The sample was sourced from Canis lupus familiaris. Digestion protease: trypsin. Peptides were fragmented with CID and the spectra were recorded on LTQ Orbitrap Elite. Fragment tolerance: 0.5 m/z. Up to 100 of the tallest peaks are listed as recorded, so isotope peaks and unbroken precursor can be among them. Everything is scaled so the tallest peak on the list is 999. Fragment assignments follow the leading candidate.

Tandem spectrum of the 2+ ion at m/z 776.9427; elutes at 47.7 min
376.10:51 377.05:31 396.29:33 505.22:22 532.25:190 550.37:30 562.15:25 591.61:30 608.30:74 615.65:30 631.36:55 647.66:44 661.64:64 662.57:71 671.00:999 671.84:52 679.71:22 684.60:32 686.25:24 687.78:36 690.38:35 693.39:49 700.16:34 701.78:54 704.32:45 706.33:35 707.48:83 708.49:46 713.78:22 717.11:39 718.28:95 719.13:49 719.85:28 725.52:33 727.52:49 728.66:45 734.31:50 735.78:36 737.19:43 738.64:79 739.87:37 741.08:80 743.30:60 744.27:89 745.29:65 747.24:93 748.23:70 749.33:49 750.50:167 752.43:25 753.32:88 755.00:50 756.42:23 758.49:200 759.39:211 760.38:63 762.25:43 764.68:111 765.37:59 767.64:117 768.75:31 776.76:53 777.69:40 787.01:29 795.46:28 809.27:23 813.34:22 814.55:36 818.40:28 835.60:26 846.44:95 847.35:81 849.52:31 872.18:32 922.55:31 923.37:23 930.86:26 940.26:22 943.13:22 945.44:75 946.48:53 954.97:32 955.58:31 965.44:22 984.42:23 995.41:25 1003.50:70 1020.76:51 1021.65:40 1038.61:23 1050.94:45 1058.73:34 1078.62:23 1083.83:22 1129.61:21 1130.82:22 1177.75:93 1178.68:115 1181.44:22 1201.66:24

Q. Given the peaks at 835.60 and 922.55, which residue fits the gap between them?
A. Gap of 86.95 observed, consistent with residue mass 87.03 for serine (S).

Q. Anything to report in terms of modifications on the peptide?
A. Modifications to report: none.

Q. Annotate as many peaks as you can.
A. 376.10: y4 | 396.29: a4 | 532.25: y6 | 608.30: b6 | 631.36: y7 | 671.00: y14²⁺ | 690.38: b7-NH3 | 707.48: b7 | 708.49: b7 M+1 | 718.28: y8 | 719.13: y8 M+1 | 818.40: b8-NH3 | 835.60: b8 | 846.44: y9 | 922.55: b9 | 923.37: b9 M+1 | 945.44: y10 | 946.48: y10 M+1 | 1078.62: b11 | 1129.61: y12 | 1177.75: b12

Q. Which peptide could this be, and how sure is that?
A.
1) VLPNAIVQSVGVSGGR	very strong